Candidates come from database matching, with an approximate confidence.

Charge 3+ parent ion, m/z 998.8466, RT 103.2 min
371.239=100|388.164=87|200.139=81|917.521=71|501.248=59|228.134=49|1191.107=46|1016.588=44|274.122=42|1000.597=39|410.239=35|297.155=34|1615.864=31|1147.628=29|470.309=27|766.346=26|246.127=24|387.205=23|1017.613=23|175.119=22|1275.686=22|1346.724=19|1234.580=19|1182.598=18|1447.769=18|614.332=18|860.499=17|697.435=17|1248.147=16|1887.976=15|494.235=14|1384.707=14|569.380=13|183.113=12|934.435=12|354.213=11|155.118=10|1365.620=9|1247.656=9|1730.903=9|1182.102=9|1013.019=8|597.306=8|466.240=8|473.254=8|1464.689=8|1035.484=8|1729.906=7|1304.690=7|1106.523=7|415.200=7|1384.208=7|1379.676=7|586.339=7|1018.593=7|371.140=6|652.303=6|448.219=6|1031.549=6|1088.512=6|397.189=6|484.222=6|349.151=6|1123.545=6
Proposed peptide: NIC(+57.02)LIPTSAHGTNPATAQMVGYQVVPVR (99%)
Modified residues: carbamidomethylation on C3 | Formula: C130H212N38O39S2 | Explained intensity: 78% | Bond coverage: 20 of 27 | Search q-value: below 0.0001 | Protein: Glycine dehydrogenase (decarboxylating) (gcvP, Q5LLG8) | Protein's organism: Ruegeria pomeroyi | Order taken from the database: N1-I2, P6-A9, G11-T12, P14-A15, P26-V27
Identified fragments: 175.119 y1, 200.139 a2, 228.134 b2, 246.127 internal IC(+57.02)-CO, 274.122 internal IC(+57.02), 349.151 internal GYQ, 354.213 y3-NH3, 371.140 b3-NH3, 371.239 y3, 387.205 internal IC(+57.02)L, 388.164 b3, 448.219 internal VGYQ, 470.309 y4, 473.254 a4, 484.222 b4-NH3, 494.235 internal PTSAH, 501.248 b4, 569.380 y5, 586.339 a5, 597.306 b5-NH3, 614.332 b5, 697.435 y6, 860.499 y7, 917.521 y8, 1013.019 y19++, 1016.588 y9, 1147.628 y10, 1182.102 y23-H2O++, 1182.598 y23-NH3++, 1191.107 y23++, 1247.656 y24++, 1248.147 y24++ 13C, 1275.686 y11, 1346.724 y12, 1379.676 b13, 1384.208 y26++, 1384.707 y26++ 13C, 1447.769 y13, 1615.864 y15, 1729.906 y16, 1730.903 y16 13C, 1887.976 y18

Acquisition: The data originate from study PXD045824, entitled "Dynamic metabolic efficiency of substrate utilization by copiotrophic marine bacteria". Organisms in this study: Alteromonas macleodii and Ruegeria pomeroyi DSS-3. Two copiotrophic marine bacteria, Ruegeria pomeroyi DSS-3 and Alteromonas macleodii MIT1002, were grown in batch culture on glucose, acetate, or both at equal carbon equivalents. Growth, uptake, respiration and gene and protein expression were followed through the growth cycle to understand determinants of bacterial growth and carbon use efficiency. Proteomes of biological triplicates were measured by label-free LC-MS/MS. Recorded for this sample: strain: DSS-3; material: cells; medium: glucose + acetate. Protease for the digest: trypsin. Instrument for these spectra: Orbitrap Fusion.